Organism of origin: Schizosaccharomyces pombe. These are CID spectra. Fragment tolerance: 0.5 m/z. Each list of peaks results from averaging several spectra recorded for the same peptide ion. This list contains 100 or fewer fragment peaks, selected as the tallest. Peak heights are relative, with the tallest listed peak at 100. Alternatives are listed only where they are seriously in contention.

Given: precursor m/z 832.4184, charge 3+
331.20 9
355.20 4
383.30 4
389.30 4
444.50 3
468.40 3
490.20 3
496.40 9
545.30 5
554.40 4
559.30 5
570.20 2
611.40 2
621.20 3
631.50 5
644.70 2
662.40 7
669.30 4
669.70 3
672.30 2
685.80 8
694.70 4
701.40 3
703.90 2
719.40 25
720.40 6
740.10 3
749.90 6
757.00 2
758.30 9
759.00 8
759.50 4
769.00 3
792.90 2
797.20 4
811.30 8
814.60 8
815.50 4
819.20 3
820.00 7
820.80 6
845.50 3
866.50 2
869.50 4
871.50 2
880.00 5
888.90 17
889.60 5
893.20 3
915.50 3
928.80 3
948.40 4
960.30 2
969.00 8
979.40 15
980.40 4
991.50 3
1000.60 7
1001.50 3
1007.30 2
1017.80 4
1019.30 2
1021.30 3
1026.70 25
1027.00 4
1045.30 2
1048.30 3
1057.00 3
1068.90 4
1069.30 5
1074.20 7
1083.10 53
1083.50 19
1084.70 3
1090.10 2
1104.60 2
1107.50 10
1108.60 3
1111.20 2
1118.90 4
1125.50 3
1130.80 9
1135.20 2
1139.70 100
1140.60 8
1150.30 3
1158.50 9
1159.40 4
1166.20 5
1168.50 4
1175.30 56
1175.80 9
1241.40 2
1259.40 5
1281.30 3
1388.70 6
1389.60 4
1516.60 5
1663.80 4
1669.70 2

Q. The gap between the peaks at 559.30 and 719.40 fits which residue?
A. Peak-to-peak difference 160.10; matches cysteine (C) with carbamidomethylation, residue mass 160.03.

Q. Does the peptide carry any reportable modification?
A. Yes: oxidation on M7 and carbamidomethylation on C17.

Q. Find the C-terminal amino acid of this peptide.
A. Lysine, i.e. K.

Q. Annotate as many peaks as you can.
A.
- y3, 331.20
- y5, 559.30
- y6, 719.40
- y8, 979.40
- y9, 1107.50
- y11^2, 669.30
- y15^2, 869.50
- y18^2, 1057.00
- b4, 383.30
- b5, 496.40
- b6, 611.40
- b7, 758.30
- b8, 845.50
- b11, 1158.50
- b13, 1388.70
- b14, 1516.60
- b15, 1663.80
- b16^2, 888.90
- b17^2, 969.00
- b18^2, 1026.70
- b19^2, 1083.10
- b20^2, 1139.70
- b21^2, 1175.30
- b13-H2O^2, 685.80
- b20-H2O^2, 1130.80
- y6 13C, 720.40
- y8 13C, 980.40
- y9 13C, 1108.60
- b11 13C, 1159.40
- b13 13C, 1389.60

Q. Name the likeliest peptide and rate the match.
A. LGVLLDM[Oxidation]SPSETEQFLC[Carbamidomethyl]DLIAK
Probability correct: 0.99